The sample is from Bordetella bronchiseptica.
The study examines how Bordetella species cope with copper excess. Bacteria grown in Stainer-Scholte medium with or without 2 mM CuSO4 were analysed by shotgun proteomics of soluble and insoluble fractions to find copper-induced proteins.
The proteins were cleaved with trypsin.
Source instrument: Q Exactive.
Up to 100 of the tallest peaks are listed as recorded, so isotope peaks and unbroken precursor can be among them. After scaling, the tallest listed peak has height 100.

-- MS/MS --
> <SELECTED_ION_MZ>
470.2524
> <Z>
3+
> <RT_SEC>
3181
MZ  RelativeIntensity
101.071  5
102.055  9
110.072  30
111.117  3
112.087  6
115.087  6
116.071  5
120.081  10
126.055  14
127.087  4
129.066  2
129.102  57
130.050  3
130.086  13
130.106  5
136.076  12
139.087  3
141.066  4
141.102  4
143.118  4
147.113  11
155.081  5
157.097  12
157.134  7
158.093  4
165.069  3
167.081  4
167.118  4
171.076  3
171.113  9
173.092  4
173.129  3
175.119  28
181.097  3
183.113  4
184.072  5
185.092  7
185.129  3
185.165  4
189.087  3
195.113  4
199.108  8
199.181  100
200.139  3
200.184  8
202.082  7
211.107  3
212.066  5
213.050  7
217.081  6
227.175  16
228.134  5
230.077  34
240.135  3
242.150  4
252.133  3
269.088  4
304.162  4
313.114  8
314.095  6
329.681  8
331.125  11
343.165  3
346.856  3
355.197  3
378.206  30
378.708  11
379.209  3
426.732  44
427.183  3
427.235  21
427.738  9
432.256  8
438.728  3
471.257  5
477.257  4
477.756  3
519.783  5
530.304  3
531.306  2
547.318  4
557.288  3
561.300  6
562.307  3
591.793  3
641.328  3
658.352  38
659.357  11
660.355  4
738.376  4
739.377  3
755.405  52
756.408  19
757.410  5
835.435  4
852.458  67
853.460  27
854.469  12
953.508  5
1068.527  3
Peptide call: LINDTPPPEKER
Certainty: high
Matched intensity: 68% | Backbone bonds with an ion: 10 of 11 | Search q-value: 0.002 | Observed mass: 1407.735 Da | Termini: one end was not made by the enzyme | Order taken from the database: none
Peak assignments:
199.181	a2
852.458	y7
755.405	y6
426.732	y7²⁺
658.352	y5
230.077	ND internal
378.206	y6²⁺
175.119	y1
853.460	y7 iso1
427.235	y7²⁺ iso1
756.408	y6 iso1
227.175	b2
854.469	y7 iso2
378.708	y6²⁺ iso1
331.125	NDT internal
659.357	y5 iso1
427.738	y7²⁺ iso2
102.055	imm E
171.113	TP-CO internal
329.681	y5²⁺
200.184	a2 iso1
432.256	y3
313.114	NDT-H2O internal
199.108	TP internal
202.082	ND-CO internal
112.087	imm R-NH3
217.081	DT internal
561.300	y4
757.410	y6 iso2
228.134	IN internal
953.508	y8
738.376	y6-NH3
158.093	y1-NH3
477.257	y8²⁺
195.113	PP internal
660.355	y5 iso2
304.162	y2
167.118	PP-CO internal
835.435	y7-NH3
189.087	DT-CO internal
181.097	TP-H2O internal
379.209	y6²⁺ iso2
477.756	y8²⁺ iso1
591.793	y10²⁺
739.377	y6-NH3 iso1
1068.527	y9
200.139	IN-CO internal
641.328	y5-NH3
355.197	PEK internal
557.288	b5
562.307	y4 iso1